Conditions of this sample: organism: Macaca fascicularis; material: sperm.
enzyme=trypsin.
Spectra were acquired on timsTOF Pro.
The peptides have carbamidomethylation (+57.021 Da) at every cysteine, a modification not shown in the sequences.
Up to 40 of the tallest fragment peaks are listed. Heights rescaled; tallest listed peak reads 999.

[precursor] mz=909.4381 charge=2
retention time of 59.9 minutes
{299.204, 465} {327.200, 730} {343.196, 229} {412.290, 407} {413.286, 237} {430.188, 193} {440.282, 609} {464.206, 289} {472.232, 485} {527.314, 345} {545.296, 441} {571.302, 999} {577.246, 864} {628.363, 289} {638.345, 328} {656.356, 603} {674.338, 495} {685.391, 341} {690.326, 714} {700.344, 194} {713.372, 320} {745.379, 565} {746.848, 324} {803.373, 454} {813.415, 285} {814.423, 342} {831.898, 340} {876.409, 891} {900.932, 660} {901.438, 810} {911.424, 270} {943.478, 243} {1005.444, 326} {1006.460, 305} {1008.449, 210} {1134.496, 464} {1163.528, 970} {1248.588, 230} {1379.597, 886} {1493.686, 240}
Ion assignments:
- b3, 343.196
- b4, 472.232
- b5, 571.302
- y4, 577.246
- y5, 690.326
- b7, 813.415
- y6, 876.409
- precursor-NH3 2+, 900.932
- precursor-NH3 2+ isotope, 901.438
- y7, 1005.444
- y8, 1134.496
Putative IDs:
1) LTQEVLEEWLNCQR: firm, 99%
Mods: only the fixed ones; Molecular formula: C78H124N22O26S; Theoretical neutral mass: 1816.8778 Da; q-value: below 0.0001; Precursor neutral mass: 1816.862 Da
Probable co-eluting peptide: GVGIISEGTEMAEEVAAR (2+, m/z 909.94): b4 327.200, b5 440.282, b6 527.314, y5 545.296, b7 656.356, y6 674.338, b8 713.372, y7 745.379, b9 814.423, y11 1163.528, y13 1379.597